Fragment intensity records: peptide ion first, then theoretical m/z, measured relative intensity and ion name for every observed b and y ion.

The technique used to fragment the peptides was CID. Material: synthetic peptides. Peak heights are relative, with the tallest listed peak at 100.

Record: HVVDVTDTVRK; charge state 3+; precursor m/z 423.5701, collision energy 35
147.113	5	y1
201.645	4	y3++
237.135	41	b2
252.169	51	y4++
275.653	2	b5++
303.214	21	y2
309.682	27	y5++
326.177	14	b6++
336.203	6	b3
360.206	49	y6++
402.282	34	y3
409.740	89	y7++
434.214	2	b8++
451.230	100	b4
467.254	9	y8++
503.330	50	y4
516.788	89	y9++
550.298	97	b5
561.799	34	b10++
566.322	45	y10++
618.357	85	y5
651.346	8	b6
719.405	22	y6
766.373	22	b7
818.473	2	y7
867.421	1	b8
933.500	3	y8

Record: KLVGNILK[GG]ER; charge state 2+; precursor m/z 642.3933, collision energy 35
242.186	9	b2
304.162	7	y2
313.205	15	b6++
341.255	28	b3
369.747	2	b7++
398.276	8	b4
472.270	10	y7++
512.319	4	b5
521.804	10	y8++
546.299	29	y3
578.346	13	y9++
625.403	49	b6
659.383	64	y4
738.487	4	b7
772.468	14	y5
886.510	23	y6
943.532	81	y7
980.625	12	b8
1042.600	100	y8
1109.668	7	b9
1155.684	31	y9

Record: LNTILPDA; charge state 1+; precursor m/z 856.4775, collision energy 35
302.135	7	y3
329.182	7	b3
415.219	20	y4
442.266	30	b4
528.303	5	y5
555.350	100	b5
629.350	4	y6
652.403	6	b6
743.393	8	y7
767.430	12	b7